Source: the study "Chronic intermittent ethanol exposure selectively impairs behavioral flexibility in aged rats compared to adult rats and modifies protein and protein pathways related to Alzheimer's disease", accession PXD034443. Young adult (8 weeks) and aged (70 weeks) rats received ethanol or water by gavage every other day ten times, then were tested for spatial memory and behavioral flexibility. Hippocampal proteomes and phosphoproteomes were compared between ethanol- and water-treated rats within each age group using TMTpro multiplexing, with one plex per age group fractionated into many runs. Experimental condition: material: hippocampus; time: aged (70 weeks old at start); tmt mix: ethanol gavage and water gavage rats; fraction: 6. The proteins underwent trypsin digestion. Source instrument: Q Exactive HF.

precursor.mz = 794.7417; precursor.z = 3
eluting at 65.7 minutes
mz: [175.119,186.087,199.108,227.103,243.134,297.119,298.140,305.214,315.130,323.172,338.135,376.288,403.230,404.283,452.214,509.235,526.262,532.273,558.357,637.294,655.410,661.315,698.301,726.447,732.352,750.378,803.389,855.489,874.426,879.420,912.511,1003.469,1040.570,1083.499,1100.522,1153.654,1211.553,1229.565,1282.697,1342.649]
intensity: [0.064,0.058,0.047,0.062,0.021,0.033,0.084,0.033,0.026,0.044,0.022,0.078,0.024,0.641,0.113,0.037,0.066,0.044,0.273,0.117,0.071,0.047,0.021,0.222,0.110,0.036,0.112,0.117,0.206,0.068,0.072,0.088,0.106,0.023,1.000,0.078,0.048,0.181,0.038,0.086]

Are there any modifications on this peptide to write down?
Yes; a TMTpro tag on the N-terminus.

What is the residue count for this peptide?
20 residues.

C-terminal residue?
R (arginine).

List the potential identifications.
#1 [TMTpro]-VPGPAEGQLEPEAAAEEVER: 0.99

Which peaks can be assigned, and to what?
175.119 (y1), 186.087 (int(GQ)), 199.108 (int(EP-CO)), 227.103 (int(EP)), 243.134 (int(LE)), 297.119 (int(EGQ-H2O)), 298.140 (int(PAE)), 305.214 (intact tag), 315.130 (int(EGQ)), 323.172 (int(PGPA)), 376.288 (a1), 403.230 (y3), 404.283 (b1), 452.214 (int(PGPAE)), 509.235 (int(PGPAEG)), 532.273 (y4), 558.357 (b3), 655.410 (b4), 661.315 (y5), 726.447 (b5), 732.352 (y6), 803.389 (y7), 855.489 (b6), 874.426 (y8), 912.511 (b7), 1003.469 (y9), 1040.570 (b8), 1083.499 (y10-NH3), 1100.522 (y10), 1153.654 (b9), 1211.553 (y11-H2O), 1229.565 (y11), 1282.697 (b10), 1342.649 (y12)

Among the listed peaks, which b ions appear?
b1, b3, b4, b5, b6, b7, b8, b9 and b10.

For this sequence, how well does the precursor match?
Computed m/z 794.7418, giving -0.1 ppm error.